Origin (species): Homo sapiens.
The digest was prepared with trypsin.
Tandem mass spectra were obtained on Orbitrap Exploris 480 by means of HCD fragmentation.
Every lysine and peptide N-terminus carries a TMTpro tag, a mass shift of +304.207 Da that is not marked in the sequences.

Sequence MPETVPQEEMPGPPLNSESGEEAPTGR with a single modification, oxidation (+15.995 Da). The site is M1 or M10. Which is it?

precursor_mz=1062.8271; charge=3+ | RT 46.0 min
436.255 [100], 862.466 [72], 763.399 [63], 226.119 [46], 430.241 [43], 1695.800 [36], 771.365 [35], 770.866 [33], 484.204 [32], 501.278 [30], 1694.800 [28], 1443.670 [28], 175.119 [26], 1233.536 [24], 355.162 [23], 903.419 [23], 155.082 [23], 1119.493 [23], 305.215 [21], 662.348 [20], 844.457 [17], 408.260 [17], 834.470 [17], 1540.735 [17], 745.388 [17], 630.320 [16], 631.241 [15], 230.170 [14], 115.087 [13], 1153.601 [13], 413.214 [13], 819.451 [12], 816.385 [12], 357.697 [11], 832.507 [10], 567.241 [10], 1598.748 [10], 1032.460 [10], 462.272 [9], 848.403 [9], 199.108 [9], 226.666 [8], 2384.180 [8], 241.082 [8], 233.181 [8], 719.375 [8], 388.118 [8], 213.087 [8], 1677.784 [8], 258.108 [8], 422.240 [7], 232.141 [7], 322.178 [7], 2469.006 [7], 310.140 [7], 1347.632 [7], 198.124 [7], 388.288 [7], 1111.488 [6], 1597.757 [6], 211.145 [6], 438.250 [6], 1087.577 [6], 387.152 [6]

The evidence from b1+ at 436.255, b4+ at 763.399 and b5+ at 862.466 fits M10 and not M1. Site: M10. Peptide: MPETVPQEEM[Oxidation]PGPPLNSESGEEAPTGR.

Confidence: 99%
Peaks accounted for:
b1+: 436.255
b5+: 862.466
b4+: 763.399
int. PQ: 226.119
y4+: 430.241
y17+ M+1: 1695.800
y15++ M+1: 771.365
y15++: 770.866
int. PQEE: 484.204
y5+: 501.278
y17+: 1694.800
y14+: 1443.670
y1+: 175.119
y12+: 1233.536
int. PQE: 355.162
y9+: 903.419
int. PG: 155.082
y11+: 1119.493
tag ion: 305.215
b3+: 662.348
b5-H2O+: 844.457
a1+: 408.260
a5+: 834.470
y15+: 1540.735
b4-H2O+: 745.388
y6+: 630.320
int. PQEEM[Oxidation]: 631.241
y4-NH3+: 413.214
y8+: 816.385
y16+ M+1: 1598.748
y10+: 1032.460
int. PGPPL: 462.272
int. PT: 199.108
y17-NH3+: 1677.784
int. QE: 258.108
int. PPLN: 422.240
y2+: 232.141
int. PQ-CO: 198.124
y16+: 1597.757
int. PL: 211.145
b7+: 1087.577
int. QEE: 387.152